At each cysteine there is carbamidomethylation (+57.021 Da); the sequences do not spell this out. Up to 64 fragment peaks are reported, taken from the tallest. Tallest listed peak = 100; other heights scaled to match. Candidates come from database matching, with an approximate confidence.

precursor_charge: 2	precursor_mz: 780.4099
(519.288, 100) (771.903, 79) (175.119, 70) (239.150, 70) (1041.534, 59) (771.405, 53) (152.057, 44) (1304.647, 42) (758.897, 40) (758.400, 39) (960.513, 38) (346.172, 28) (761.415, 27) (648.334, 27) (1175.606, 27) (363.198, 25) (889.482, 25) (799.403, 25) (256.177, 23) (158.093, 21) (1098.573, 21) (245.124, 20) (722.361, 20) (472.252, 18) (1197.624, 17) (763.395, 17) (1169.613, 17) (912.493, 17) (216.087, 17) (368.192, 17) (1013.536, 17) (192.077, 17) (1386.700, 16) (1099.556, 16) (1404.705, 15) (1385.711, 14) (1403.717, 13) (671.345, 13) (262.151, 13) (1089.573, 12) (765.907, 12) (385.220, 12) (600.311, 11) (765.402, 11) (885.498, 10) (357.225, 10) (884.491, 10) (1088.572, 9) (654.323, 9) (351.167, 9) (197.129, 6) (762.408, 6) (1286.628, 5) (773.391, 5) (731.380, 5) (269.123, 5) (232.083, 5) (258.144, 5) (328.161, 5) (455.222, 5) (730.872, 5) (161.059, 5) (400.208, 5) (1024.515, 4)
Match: VRESQAQIEGVTSR, 99%
Formula: C63H110N22O24 | Calculated monoisotopic mass: 1558.8063 Da | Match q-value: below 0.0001 | Species: Ruegeria pomeroyi | Order not shown by the fragments: G10-V11
Annotation:
mz,ion
175.119,y(1) +R
262.151,y(2) +S
363.198,y(3) +T
519.288,y(5) +GV
648.334,y(6) +E
761.415,y(7) +I
889.482,y(8) +Q
960.513,y(9) +A
1088.572,y(10) +Q
1175.606,y(11) +S
1304.647,y(12) +E
730.872,y(13)^2+ +R
256.177,b(2) +VR
385.220,b(3) +E
472.252,b(4) +S
600.311,b(5) +Q
671.345,b(6) +A
799.403,b(7) +Q
400.208,b(7)^2+
912.493,b(8) +I
1041.534,b(9) +E
1197.624,b(11) +GV
1385.711,b(13) +TS
158.093,y(1)-NH3
245.124,y(2)-NH3
346.172,y(3)-NH3
1286.628,y(12)-H2O
722.361,y(13)-NH3^2+
239.150,b(2)-NH3
368.192,b(3)-NH3
455.222,b(4)-NH3
654.323,b(6)-NH3
1024.515,b(9)-NH3
357.225,a(3)
884.491,a(8)
1013.536,a(9)
771.405,parent-H2O^2+
771.903,parent-NH3^2+
258.144,internal-GVT
328.161,internal-QAQ
731.380,y(13)^2+ iso1
885.498,a(8) iso1
1089.573,y(10) iso1

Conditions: Organisms in this study: Alteromonas macleodii and Ruegeria pomeroyi DSS-3. The digest was prepared with trypsin. Instrument | Orbitrap Fusion.